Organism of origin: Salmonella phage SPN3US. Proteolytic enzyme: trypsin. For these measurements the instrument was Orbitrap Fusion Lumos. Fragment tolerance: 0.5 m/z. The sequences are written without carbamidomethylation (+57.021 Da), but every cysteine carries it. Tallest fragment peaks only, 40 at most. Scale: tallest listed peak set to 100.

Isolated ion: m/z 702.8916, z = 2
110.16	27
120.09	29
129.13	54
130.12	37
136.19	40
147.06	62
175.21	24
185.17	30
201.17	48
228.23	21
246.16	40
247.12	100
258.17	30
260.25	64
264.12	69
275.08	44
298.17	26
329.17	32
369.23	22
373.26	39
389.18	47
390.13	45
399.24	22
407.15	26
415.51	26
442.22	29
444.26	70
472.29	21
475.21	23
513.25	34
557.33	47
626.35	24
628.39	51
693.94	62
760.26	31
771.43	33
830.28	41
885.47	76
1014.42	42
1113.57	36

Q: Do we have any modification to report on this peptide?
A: Yes, the peptide is modified: methylation on E6.

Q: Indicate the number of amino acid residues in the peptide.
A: Number of residues: 12.

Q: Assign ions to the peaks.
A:
m/z 129.13: y1-H2O
m/z 136.19: Imm-Y
m/z 147.06: y1
m/z 260.25: y2
m/z 264.12: a2
m/z 275.08: b2-NH3
m/z 373.26: y3
m/z 389.18: b3-H2O
m/z 407.15: b3
m/z 444.26: y4
m/z 557.33: y5
m/z 628.39: y6
m/z 693.94: precursor-H2O^2+
m/z 760.26: b6-NH3
m/z 771.43: y7
m/z 830.28: b7-H2O
m/z 885.47: y8
m/z 1014.42: b9-H2O
m/z 1113.57: y10

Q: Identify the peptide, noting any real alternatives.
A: QYDINE(me)AIALLK
Match probability: 90%

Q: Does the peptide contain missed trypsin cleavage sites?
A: No missed cleavages.